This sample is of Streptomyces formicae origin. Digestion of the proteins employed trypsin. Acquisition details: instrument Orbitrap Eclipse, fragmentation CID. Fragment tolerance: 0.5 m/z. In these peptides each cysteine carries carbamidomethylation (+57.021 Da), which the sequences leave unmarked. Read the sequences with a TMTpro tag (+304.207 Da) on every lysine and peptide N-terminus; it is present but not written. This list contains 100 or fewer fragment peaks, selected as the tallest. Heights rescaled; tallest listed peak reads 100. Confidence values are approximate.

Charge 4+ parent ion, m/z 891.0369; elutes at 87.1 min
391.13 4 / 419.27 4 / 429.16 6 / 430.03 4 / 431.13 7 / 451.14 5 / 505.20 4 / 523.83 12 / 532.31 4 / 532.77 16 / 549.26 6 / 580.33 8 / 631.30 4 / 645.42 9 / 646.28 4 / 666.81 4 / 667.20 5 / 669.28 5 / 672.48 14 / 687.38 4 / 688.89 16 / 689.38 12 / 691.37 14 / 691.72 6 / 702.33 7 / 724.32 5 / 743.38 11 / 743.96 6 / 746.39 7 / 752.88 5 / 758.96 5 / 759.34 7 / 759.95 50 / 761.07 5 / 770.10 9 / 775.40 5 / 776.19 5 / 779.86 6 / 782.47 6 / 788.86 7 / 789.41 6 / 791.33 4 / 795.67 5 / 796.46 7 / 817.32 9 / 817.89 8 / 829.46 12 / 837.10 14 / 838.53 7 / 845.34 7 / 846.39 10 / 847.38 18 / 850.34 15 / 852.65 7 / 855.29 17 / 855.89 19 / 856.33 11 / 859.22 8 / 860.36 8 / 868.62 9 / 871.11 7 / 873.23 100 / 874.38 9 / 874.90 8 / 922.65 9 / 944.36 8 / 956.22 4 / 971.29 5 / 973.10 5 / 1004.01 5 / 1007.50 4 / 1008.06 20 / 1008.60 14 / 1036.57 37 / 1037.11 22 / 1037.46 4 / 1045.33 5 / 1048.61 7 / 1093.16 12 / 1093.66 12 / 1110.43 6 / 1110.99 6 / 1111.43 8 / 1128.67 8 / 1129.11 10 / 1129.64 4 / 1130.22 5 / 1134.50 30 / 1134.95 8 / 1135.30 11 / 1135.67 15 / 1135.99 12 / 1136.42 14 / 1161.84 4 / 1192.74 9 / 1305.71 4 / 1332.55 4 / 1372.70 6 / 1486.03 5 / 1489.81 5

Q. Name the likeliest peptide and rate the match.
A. NIIGFNTLQAIGPKPCKPFTK (99%)

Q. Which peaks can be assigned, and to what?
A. 796.46 (y(4)+), 743.38 (y(7)++), 1008.06 (y(9)++), 1036.57 (y(10)++), 1093.66 (y(11)++), 1129.11 (y(12)++), 1192.74 (y(13)++), 419.27 (b(1)+), 532.31 (b(2)+), 645.42 (b(3)+), 702.33 (b(4)+), 1305.71 (b(9)+), 688.89 (b(10)++), 1489.81 (b(11)+), 922.65 (b(17)+++), 646.28 (b(3)+ isotope)

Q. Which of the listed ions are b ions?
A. b1, b2, b3, b4, b9, b10, b11 and b17.

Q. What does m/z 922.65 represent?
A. Identity of m/z 922.65: b(17)+++ - the first 17 residues (NIIGFNTLQAIGPKPCK), charge 3+.

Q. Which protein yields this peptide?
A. 3-oxoacyl-[acyl-carrier-protein] synthase, KASII (KY5_4558c, A0A291QDI7), residues 205 to 225.